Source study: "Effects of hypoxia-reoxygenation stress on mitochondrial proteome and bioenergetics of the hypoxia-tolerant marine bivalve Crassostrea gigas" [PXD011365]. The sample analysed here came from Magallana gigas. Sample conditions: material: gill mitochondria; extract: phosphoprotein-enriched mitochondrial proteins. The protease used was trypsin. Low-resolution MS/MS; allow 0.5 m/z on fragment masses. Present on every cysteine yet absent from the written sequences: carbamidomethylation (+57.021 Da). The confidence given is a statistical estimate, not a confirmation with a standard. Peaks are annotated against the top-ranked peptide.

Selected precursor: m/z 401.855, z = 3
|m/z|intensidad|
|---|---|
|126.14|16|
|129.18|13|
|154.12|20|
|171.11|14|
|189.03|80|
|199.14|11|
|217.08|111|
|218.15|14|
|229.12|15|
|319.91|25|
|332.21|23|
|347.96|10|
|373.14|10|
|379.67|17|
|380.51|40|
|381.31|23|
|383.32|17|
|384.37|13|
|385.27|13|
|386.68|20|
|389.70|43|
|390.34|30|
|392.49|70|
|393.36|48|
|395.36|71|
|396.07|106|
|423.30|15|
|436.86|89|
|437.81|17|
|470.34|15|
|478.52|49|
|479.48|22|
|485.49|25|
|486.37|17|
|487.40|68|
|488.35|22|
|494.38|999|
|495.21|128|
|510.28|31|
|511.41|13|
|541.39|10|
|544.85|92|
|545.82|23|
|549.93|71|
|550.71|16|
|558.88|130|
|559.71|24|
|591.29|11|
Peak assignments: b2 at 217.08, y5(2+) at 319.91, b3 at 332.21, precursor-18(3+) at 396.07, y7(2+) at 436.86, y8(2+) at 494.38, y4 at 510.28, y4 iso1 at 511.41, y9(2+) at 558.88
Candidate sequences:
  SEDAYKEAYK [99%]
Calculated mass: 1202.5455 Da
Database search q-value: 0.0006
Neutral mass: 1202.543 Da
Order taken from the database: A4-Y5, E7-K10